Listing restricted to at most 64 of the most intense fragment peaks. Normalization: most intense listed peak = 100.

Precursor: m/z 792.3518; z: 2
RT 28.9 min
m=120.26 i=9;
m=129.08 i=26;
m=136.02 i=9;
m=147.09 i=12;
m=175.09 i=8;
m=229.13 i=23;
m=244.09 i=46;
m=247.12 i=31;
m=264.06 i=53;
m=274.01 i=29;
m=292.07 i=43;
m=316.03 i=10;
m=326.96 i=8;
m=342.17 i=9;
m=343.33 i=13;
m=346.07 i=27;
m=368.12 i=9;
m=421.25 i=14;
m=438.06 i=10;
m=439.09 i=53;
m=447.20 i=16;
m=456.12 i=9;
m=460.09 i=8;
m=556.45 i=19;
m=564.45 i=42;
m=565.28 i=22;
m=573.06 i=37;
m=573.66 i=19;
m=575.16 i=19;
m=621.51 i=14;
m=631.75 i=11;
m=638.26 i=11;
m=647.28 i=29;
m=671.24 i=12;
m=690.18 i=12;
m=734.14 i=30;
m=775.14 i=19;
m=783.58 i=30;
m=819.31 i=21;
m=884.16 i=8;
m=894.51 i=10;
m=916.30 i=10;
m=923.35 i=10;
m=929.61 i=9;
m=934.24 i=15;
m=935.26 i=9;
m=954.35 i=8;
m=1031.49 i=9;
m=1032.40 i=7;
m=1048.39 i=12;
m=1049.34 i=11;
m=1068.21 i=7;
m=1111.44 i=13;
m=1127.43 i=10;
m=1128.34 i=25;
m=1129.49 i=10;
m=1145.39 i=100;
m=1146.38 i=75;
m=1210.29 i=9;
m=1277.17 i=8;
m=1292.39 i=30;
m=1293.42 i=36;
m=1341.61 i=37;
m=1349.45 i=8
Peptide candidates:
#1 QYFPNDEDQTGAAK (98%)
Modifications: none
Formula: C68H98N18O26
Calculated mass: 1582.6900 Da
Mass error: -0.6 ppm
Cleavages seen: 10 of 13
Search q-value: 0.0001
Neutral mass: 1582.689 Da
Fragment annotation:
- y11, 1145.39
- y11 isotope, 1146.38
- a2, 264.06
- b3, 439.09
- b2, 292.07
- y11++, 573.06
- parent-H2O++, 783.58
- y12, 1292.39
- b2-H2O, 274.01
- y4, 346.07
- y1-H2O, 129.08
- y11-NH3, 1128.34
- y8, 819.31
- y6, 575.16
- y5, 447.20
- y9, 934.24
- y1, 147.09
- y10, 1048.39
- y7, 690.18
- y11-NH3 isotope, 1129.49
- y9-H2O, 916.30
- y11-H2O, 1127.43
- immonium Y, 136.02
- y9 isotope, 935.26
- b12-NH3, 1349.45

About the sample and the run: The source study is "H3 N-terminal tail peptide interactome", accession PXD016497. organism=Xenopus laevis. Sample details: material: egg extract; extract: biotinylated H3.3 N-terminal tail peptide pull-down, streptavidin beads. The digesting enzyme was trypsin. The measurements used Orbitrap Fusion as the mass spectrometer and HCD for fragmentation. Fragments were measured at unit resolution, so match them within 0.5 m/z.